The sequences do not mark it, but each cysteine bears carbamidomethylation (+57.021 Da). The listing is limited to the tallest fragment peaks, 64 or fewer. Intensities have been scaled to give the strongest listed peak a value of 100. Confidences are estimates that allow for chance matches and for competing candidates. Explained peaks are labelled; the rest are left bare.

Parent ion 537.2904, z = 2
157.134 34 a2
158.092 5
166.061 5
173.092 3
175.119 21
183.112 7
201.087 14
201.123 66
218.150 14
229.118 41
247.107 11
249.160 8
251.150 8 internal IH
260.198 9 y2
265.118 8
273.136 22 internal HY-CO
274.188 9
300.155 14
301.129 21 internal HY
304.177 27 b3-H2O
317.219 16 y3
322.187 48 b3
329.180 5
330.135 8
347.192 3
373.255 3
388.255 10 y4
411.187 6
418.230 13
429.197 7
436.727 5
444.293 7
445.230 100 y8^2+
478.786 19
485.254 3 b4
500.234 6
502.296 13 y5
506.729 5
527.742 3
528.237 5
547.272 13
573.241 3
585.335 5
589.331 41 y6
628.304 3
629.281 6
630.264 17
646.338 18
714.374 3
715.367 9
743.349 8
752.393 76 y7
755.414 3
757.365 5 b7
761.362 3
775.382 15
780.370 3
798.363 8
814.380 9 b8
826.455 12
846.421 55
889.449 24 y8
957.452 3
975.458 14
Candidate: AIHYSNAGLK
Reliability: 98%
Next best: -
Modified residues: none
Elemental formula: C48H76N14O14
Calculated mass: 1072.5665 Da
Precursor error: -0.3 ppm
Intensity explained: 47%
Backbone bonds with an ion: 7 of 9
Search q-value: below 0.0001
Species: Pseudomonas aeruginosa
Observed mass: 1072.566 Da
Further peaks fit a co-eluting peptide: VEAEVEAEAK, 2+, precursor 537.77. Ions: 218.150 y2, 229.118 b2, 300.155 b3, 347.192 y3, 418.230 y4, 429.197 b4, 547.272 y5, 646.338 y6, 775.382 y7, 846.421 y8, 975.458 y9

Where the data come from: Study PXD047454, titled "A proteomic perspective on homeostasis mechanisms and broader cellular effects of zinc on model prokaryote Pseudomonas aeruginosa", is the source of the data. This sample is of Pseudomonas aeruginosa PAO1 origin. Recorded for this sample: material: cells; medium: M9 minimal medium; time: 16 h (mid-log phase). Proteins were subjected to digestion with trypsin. The instrument was Q Exactive.